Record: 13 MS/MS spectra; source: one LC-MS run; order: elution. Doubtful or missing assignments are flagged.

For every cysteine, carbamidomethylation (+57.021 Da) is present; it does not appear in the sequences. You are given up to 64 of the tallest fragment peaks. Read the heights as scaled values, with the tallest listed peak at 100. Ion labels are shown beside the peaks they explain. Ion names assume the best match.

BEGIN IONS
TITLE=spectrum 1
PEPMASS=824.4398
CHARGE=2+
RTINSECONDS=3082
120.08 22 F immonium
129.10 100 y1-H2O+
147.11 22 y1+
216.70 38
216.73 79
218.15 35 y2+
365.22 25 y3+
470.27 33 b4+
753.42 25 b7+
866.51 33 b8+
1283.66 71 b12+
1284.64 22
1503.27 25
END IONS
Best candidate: VRVDSPVLSSQDFAK
Confidence: strong, 90%
Theoretical neutral mass: 1646.8628 Da
Observed mass: 1646.865 Da

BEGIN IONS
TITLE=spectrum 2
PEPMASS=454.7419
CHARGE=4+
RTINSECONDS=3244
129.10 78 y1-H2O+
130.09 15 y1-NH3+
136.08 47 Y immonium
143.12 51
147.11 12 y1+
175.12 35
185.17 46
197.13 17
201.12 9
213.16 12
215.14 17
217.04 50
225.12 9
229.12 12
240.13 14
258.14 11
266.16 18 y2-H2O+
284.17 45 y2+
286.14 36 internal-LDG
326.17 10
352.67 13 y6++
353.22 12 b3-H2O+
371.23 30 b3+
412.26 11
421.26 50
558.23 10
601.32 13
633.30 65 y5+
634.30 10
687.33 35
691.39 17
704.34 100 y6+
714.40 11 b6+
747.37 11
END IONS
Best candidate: IKEITELDGIAGYEHK
Confidence: strong, 90%
Theoretical neutral mass: 1814.9414 Da
Observed mass: 1814.938 Da

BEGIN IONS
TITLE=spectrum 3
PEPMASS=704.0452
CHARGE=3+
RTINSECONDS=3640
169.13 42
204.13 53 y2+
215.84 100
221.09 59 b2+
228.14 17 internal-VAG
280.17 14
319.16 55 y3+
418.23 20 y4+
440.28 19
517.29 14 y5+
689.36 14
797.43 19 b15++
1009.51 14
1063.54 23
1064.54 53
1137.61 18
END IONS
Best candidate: YGTPVAGSQIKNTLYVVDGK
Confidence: strong, 90%
Theoretical neutral mass: 2109.1106 Da
Observed mass: 2109.114 Da

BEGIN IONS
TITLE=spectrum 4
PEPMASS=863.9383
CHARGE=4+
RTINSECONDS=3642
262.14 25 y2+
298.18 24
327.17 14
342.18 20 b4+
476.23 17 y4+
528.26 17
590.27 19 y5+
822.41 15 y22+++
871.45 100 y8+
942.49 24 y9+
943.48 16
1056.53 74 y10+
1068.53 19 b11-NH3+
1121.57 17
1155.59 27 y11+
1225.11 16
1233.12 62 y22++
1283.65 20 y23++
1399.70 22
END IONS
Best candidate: AAAQTTLTETPQVEVEEKENKVNAPALNVDDK
Confidence: strong, 90%
Theoretical neutral mass: 3451.7318 Da
Observed mass: 3451.724 Da

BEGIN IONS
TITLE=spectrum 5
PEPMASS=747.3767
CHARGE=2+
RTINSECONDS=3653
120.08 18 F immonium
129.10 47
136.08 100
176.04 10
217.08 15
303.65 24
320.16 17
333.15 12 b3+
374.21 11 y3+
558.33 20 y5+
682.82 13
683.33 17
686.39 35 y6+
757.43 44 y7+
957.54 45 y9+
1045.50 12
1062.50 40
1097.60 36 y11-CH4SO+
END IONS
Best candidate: FGQGM[Oxidation]SLAQALQAR
Confidence: strong, 90%
Theoretical neutral mass: 1492.7456 Da
Observed mass: 1492.739 Da

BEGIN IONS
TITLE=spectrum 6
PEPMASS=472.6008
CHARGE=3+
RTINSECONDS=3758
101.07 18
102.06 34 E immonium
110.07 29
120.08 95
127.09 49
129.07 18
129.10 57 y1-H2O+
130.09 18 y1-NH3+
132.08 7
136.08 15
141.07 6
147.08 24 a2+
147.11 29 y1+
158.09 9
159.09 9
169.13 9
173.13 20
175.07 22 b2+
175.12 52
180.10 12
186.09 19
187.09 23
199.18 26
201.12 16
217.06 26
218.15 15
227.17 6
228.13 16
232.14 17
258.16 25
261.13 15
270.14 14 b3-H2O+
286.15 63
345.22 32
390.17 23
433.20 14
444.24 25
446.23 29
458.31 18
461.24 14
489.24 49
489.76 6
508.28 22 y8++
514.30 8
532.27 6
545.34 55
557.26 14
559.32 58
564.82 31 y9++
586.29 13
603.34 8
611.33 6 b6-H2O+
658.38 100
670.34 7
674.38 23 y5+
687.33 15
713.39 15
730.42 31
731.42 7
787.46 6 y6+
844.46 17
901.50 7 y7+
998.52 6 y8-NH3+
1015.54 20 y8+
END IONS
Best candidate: SSLLNNLLREEK
Confidence: weak, 50%
Next best: SSLLNNLIREEK - weak, 50%
Observed mass: 1414.781 Da

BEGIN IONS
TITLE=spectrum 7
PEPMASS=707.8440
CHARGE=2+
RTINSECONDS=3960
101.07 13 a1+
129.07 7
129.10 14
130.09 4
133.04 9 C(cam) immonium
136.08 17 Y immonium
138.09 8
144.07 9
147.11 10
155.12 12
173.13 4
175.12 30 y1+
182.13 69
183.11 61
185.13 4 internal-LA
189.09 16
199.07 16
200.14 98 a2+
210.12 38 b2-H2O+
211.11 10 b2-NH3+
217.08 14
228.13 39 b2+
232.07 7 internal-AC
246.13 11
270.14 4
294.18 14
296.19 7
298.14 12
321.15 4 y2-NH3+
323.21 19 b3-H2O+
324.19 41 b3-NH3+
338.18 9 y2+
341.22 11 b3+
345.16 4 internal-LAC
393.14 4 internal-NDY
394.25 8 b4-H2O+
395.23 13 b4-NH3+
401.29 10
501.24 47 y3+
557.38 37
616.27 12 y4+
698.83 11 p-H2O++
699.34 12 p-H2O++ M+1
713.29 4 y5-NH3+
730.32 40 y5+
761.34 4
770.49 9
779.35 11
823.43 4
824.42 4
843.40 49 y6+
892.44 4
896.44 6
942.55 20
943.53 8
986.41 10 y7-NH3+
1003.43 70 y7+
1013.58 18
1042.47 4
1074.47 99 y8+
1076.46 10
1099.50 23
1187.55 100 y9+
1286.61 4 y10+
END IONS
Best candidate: QVLACLNDYYR
Confidence: very strong, 99%
Theoretical neutral mass: 1413.6711 Da
Observed mass: 1413.673 Da

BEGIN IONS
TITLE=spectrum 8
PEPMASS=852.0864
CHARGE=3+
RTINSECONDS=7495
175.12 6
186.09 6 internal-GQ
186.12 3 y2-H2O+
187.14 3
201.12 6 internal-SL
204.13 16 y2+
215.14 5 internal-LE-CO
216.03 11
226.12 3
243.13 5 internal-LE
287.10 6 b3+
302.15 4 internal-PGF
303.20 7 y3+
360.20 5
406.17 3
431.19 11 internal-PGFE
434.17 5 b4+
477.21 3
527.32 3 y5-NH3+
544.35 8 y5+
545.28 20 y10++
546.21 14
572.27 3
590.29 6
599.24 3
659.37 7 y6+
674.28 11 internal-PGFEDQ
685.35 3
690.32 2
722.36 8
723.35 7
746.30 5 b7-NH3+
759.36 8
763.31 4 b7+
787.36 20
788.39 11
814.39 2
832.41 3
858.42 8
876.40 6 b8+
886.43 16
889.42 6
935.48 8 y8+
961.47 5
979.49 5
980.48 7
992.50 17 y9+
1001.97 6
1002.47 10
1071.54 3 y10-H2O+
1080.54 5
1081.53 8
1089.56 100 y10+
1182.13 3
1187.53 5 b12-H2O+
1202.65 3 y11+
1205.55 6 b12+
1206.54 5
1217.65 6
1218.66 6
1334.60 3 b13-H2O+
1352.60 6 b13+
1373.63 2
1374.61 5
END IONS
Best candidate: GDNFSLELGSGQFIPGFEDQLVGK
Confidence: very strong, 99%
Theoretical neutral mass: 2553.2387 Da
Observed mass: 2553.237 Da

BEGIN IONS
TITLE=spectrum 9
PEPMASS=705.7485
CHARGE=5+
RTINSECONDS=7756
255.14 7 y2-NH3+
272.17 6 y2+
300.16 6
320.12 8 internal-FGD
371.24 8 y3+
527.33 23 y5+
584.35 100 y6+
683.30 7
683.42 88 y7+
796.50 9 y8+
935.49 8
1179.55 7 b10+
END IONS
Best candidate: GQFGDVWIEFTPNEEGKGFEFENAIVGGVVPR
Confidence: weak, 60%
Next best: none of these - weak, 40%
Observed mass: 3523.706 Da

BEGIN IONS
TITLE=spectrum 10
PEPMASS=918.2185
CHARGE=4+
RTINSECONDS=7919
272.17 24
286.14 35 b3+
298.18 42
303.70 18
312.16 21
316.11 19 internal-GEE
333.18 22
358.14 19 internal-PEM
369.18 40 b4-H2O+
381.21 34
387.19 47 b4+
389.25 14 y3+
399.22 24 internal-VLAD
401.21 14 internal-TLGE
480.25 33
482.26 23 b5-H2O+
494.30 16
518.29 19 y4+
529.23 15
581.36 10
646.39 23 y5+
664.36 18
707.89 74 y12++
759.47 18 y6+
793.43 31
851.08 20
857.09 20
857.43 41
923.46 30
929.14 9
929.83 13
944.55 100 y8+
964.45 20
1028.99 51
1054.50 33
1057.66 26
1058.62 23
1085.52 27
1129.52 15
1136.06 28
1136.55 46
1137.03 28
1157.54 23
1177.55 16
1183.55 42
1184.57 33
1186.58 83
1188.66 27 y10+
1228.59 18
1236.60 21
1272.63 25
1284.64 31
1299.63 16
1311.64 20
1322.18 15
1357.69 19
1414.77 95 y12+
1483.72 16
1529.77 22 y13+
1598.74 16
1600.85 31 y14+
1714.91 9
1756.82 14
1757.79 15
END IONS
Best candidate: AVDTLGEEAAAVFDAHLM[Oxidation]VLADPEMIGQIKETIR
Confidence: strong, 90%
Theoretical neutral mass: 3668.8430 Da
Observed mass: 3668.845 Da
Further peaks fit a co-eluting peptide: AIPVTTIETDLDTAKEMGAMALFGEK (3+, m/z 918.13): 333.18 y3+ | 480.25 y4+ | 923.46 y9+ | 1054.50 y10+ | 1183.55 y11+ | 1311.64 y12+ | 1483.72 y14+ | 1598.74 y15+

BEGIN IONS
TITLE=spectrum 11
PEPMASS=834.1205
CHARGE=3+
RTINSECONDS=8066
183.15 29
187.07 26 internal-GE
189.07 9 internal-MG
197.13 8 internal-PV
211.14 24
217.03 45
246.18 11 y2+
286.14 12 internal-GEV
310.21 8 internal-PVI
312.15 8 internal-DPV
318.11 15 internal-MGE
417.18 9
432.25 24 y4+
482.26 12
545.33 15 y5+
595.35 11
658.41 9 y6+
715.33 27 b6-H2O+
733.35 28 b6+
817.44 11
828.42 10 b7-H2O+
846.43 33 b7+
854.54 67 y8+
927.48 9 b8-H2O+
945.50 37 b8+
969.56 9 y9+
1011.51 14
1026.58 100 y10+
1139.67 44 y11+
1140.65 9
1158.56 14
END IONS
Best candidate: ELYQQALVMGEVLGDPVIIADVK
Confidence: very strong, 99%
Theoretical neutral mass: 2499.3295 Da
Observed mass: 2499.340 Da

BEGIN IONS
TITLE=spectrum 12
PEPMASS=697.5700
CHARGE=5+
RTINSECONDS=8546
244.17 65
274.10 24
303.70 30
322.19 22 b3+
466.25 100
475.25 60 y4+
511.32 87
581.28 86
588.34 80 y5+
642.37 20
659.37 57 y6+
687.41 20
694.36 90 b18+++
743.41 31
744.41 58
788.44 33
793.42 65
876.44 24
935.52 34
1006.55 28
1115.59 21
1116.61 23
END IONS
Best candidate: AHIVDLIKEVTGVDFWKEMTLAEAQALAQEK
Confidence: weak, 60%
Next best: none of these - weak, 40%
Observed mass: 3482.814 Da

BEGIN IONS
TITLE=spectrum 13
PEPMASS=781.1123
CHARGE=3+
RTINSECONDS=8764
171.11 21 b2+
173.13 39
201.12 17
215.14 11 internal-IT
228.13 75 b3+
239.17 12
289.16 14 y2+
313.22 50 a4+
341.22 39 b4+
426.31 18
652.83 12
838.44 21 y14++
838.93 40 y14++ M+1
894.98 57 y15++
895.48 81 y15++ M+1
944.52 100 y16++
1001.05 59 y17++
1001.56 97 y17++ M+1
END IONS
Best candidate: GLGLIVIDYLQLITGTRPENR
Confidence: strong, 90%
Theoretical neutral mass: 2340.3165 Da
Observed mass: 2340.315 Da

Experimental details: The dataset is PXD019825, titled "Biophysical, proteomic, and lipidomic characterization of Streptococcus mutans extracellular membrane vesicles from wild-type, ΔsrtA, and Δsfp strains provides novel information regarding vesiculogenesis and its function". The sample originates from Streptococcus mutans serotype C. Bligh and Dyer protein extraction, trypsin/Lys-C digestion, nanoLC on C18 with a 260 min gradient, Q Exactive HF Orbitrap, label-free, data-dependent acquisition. The sample: material: cytoplasmic membrane; medium: Terleckyj defined medium; genotype: srtA deletion. Protein cleavage by trypsin. Analysis was carried out on Q Exactive HF.